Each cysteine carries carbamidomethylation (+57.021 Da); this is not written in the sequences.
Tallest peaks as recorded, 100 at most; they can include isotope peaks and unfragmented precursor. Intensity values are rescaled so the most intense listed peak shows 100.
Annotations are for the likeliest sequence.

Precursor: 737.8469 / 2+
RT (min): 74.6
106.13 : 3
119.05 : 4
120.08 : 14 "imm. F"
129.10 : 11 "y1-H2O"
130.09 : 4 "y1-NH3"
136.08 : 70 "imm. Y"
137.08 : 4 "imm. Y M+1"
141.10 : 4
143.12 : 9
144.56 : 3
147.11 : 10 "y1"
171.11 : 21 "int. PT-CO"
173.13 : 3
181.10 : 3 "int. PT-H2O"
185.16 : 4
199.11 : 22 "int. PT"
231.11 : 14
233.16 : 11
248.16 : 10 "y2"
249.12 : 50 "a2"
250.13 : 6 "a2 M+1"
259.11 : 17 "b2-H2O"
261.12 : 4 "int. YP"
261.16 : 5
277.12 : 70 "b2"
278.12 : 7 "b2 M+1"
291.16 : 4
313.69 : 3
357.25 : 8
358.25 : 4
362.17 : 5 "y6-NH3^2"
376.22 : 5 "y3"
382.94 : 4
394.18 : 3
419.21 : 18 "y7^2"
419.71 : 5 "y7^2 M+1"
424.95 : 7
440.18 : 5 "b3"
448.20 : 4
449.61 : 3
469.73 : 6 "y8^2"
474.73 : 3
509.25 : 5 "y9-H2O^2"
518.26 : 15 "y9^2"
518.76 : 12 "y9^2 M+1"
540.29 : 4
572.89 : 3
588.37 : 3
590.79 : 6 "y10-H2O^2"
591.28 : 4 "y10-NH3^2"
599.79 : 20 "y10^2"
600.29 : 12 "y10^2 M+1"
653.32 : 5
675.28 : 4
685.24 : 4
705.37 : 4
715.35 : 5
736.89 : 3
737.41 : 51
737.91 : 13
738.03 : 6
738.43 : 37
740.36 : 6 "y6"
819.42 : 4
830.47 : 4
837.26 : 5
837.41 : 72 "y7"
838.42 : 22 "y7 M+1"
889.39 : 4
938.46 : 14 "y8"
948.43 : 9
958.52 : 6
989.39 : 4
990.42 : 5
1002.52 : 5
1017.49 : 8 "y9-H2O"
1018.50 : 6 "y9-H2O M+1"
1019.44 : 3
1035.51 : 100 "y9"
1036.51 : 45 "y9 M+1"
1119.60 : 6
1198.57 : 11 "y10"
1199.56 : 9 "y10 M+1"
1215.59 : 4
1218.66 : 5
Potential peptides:
* EFYPTPSNYQTK, very strong
Mods: none | Calculated mass: 1473.6776 Da | Explained intensity: 70% | Bonds covered: 8 of 11 | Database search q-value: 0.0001 | Source protein: Sister chromatid cohesion protein PDS5 (PDS5, Q04264) | Protein's organism: Saccharomyces cerevisiae | Neutral mass: 1473.679 Da

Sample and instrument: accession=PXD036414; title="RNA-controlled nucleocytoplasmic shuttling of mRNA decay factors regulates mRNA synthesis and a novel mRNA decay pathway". Source species: Saccharomyces cerevisiae. The sample: treatment: anti-FLAG pull-down (bait Xrn1-FLAG); extract: SDS-PAGE in-gel tryptic digest. The digestion used trypsin. Instrument: Q Exactive, HCD.